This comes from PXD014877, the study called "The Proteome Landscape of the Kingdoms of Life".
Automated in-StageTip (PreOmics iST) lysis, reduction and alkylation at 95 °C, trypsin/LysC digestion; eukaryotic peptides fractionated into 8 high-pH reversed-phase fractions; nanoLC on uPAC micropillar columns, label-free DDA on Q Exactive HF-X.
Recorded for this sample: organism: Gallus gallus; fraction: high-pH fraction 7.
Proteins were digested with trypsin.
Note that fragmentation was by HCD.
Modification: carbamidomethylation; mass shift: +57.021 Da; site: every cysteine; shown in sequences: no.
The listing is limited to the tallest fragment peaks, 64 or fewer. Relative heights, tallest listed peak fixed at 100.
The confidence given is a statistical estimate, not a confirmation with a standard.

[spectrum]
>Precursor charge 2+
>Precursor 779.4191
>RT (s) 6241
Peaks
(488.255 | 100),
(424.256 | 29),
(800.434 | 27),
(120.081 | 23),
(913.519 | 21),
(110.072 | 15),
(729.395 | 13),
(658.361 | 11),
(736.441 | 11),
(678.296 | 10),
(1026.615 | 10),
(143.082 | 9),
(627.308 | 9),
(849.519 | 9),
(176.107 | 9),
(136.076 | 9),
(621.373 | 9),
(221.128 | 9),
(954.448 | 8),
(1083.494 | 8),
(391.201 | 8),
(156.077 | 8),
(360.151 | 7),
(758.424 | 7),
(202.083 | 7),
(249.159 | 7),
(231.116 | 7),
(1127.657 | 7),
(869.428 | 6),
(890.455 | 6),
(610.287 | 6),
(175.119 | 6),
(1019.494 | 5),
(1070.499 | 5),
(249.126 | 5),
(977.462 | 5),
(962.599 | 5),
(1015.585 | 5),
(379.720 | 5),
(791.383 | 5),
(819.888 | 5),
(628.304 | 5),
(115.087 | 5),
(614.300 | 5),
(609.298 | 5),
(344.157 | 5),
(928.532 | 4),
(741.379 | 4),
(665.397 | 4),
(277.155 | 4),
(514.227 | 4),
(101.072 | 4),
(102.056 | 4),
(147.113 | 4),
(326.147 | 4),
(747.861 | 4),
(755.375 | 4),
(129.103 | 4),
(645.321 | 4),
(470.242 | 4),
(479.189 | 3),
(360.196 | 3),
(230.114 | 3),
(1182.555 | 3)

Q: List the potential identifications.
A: AASNSTLIAAGLPPM[+15.9949]K
Chance of being right: 0.99
Also possible: nothing close

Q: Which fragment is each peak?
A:
y4+ 488.255
y4-CH4SO+ 424.256
y8+ 800.434
y9+ 913.519
y7+ 729.395
y6+ 658.361
y8-CH4SO+ 736.441
b2+ 143.082
b7-H2O+ 627.308
y9-CH4SO+ 849.519
y3+ 391.201
int ASNS 360.151
int SN 202.083
y11+ 1127.657
y10-CH4SO+ 962.599
a2+ 115.087
b4+ 344.157
b8-NH3+ 741.379
y7-CH4SO+ 665.397
b6-H2O+ 514.227
y1+ 147.113
b4-H2O+ 326.147
y1-H2O+ 129.103
b7+ 645.321
y4-H2O+ 470.242
b3+ 230.114

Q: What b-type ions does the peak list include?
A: b2, b3, b4 and b7.

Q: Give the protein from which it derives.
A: ATP-dependent RNA helicase DHX15 (RCJMB04_24b10, Q5F3A9, Gallus gallus), residues 59 to 74 (shared; other genes: 1).

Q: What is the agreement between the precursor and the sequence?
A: Error in ppm: +0.3 (calculated m/z 779.4189).